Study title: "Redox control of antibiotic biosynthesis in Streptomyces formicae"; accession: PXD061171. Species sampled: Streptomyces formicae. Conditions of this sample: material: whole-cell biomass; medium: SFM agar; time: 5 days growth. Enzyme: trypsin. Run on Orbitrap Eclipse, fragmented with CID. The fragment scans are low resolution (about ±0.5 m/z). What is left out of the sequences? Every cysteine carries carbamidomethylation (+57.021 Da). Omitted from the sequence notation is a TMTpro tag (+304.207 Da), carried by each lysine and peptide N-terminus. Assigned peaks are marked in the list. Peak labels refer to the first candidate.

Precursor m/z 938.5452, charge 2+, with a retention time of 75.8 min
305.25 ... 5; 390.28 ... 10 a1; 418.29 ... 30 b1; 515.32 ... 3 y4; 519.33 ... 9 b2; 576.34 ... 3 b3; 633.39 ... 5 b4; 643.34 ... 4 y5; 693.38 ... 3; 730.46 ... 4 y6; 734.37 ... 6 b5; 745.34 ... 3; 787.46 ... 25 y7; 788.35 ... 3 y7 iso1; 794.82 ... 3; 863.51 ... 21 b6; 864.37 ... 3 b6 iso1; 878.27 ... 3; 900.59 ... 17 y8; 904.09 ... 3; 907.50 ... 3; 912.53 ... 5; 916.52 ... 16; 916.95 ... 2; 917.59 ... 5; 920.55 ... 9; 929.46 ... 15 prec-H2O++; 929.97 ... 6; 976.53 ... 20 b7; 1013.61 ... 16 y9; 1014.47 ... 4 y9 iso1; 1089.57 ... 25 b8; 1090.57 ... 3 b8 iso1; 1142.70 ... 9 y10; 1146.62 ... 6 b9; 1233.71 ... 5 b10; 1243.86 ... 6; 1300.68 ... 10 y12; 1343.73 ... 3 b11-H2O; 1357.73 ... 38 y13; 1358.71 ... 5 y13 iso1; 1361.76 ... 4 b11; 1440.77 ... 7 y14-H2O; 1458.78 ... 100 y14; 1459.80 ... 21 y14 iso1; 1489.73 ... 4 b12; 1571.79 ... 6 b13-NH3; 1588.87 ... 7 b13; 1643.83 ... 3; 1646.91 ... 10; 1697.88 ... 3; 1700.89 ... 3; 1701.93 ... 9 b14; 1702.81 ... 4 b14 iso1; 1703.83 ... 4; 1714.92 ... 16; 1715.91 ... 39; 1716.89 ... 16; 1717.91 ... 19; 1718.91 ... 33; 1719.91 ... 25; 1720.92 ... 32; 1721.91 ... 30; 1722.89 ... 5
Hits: {"ITGGTELLGSQQVLR": 0.99}
Modifications: only the fixed ones
Chemical formula: C75[13C]7H143N21[15N]2O26
Share of listed intensity explained: 60%
Cleavages seen: 14 of 14
Neutral mass: 1875.076 Da
Residues the ladder does not order: none